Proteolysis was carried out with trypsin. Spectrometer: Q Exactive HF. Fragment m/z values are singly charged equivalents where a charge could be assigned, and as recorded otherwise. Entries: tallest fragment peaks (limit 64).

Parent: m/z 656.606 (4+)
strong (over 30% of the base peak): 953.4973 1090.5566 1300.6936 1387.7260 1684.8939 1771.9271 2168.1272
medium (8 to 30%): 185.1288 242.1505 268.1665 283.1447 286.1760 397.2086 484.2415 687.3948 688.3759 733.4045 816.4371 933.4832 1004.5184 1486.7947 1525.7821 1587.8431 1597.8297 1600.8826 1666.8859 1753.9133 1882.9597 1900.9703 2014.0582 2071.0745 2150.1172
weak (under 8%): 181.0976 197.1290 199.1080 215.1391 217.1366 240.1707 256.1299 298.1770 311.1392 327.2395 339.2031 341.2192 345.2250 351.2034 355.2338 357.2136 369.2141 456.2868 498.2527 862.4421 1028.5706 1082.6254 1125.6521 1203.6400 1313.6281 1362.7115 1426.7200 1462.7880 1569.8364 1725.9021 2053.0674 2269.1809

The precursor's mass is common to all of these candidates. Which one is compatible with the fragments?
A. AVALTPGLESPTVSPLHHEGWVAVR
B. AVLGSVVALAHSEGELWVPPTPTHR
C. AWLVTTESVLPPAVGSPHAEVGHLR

It's A: AVALTPGLESPTVSPLHHEGWVAVR. Count the b and y ions that match: 20 for A, 2 for B and 1 for C.

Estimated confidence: high
Fragment assignments:
internal TP-H2O: 181.0976
internal AL: 185.1288
internal LT-H2O: 197.1290
internal TP: 199.1080
internal LT: 215.1391
b3: 242.1505
internal TPG: 256.1299
internal PGL: 268.1665
internal ALT: 286.1760
internal PTV: 298.1770
a4: 327.2395
y3: 345.2250
b4: 355.2338
internal LTPG: 369.2141
internal PGLE: 397.2086
b5: 456.2868
internal PGLES: 484.2415
y6: 687.3948
y7: 816.4371
y8: 953.4973
y9: 1090.5566
y10: 1203.6400
y11: 1300.6936
y12: 1387.7260
y13: 1486.7947
y14-H2O: 1569.8364
y14: 1587.8431
y15-H2O: 1666.8859
y15: 1684.8939
y16-H2O: 1753.9133
y16: 1771.9271
y17-H2O: 1882.9597
y17: 1900.9703
y18: 2014.0582
y19-H2O: 2053.0674
y19: 2071.0745
y20-H2O: 2150.1172
y20: 2168.1272
y21: 2269.1809